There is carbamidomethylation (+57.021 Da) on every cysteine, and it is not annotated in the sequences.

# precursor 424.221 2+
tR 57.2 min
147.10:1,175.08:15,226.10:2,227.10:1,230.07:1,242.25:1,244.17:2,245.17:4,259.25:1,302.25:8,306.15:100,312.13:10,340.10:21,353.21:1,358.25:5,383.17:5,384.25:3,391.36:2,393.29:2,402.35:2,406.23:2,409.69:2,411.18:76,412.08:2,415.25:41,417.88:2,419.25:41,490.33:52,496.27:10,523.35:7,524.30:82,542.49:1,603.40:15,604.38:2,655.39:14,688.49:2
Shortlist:
#1 EDIALMR (secure)
Mods: none | Calculated monoisotopic mass: 846.4269 Da | Organism: Bacillus subtilis
Fragment assignments:
ion	m/z
y1	175.08
y2	306.15
y3	419.25
y4	490.33
y5	603.40
y5²⁺	302.25
b2	245.17
b3	358.25
y3-NH3	402.35
b3-H2O	340.10
b4-H2O	411.18
b5-H2O	524.30
b6-H2O	655.39
prec-H2O²⁺	415.25
b4-H2O isotope	412.08
y5 isotope	604.38

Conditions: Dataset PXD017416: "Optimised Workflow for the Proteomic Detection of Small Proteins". The sample comes from Bacillus subtilis subsp. subtilis str. 168. Conditions of this sample: strain: 168 trp+; material: cells; extract: trypsin digest; method: LTQ Orbitrap Elite, CID. Cleaved with trypsin. Fragmentation was done with CID. Fragment m/z values are accurate only to about 0.5.